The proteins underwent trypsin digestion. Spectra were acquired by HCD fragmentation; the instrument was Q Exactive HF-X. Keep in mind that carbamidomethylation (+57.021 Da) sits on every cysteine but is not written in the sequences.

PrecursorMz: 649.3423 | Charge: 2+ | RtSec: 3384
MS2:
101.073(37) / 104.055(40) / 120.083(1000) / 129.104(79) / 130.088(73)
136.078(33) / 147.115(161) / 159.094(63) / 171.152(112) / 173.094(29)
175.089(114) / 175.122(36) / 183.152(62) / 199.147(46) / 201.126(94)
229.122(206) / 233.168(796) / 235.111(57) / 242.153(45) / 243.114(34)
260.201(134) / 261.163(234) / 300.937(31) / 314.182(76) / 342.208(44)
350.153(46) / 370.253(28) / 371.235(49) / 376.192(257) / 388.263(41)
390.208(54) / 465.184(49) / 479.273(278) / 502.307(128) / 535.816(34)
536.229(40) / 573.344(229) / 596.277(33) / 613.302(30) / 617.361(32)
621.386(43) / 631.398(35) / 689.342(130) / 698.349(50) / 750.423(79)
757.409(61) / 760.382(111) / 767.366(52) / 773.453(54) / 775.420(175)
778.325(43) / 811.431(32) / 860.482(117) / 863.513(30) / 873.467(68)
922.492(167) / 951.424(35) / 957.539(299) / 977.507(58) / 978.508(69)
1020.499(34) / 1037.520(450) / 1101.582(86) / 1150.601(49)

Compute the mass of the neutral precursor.
That works out to 1296.670 Da: (m/z − 1.00728) × 2.

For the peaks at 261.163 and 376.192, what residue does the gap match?
The interval measures 115.029 and matches aspartate (D), residue mass 115.027.

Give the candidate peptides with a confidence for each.
FLDFW[Oxidation]ANQIK, probable, 90%

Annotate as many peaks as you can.
immonium Q (101.073) | immonium F (120.083) | y1-H2O (129.104) | y1-NH3 (130.088) | y1 (147.115) | immonium W (159.094) | int. LD-CO (201.126) | int. LD (229.122) | a2 (233.168) | int. QI (242.153) | int. NQ (243.114) | y2 (260.201) | b2 (261.163) | int. FW[Oxidation] (350.153) | y3-H2O (370.253) | y3-NH3 (371.235) | b3 (376.192) | y3 (388.263) | int. DFW[Oxidation] (465.184) | y4 (502.307) | y5 (573.344) | y6 (775.420) | y7 (922.492) | y8-NH3 (1020.499) | y8 (1037.520) | y9 (1150.601)

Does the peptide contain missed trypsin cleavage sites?
It has none.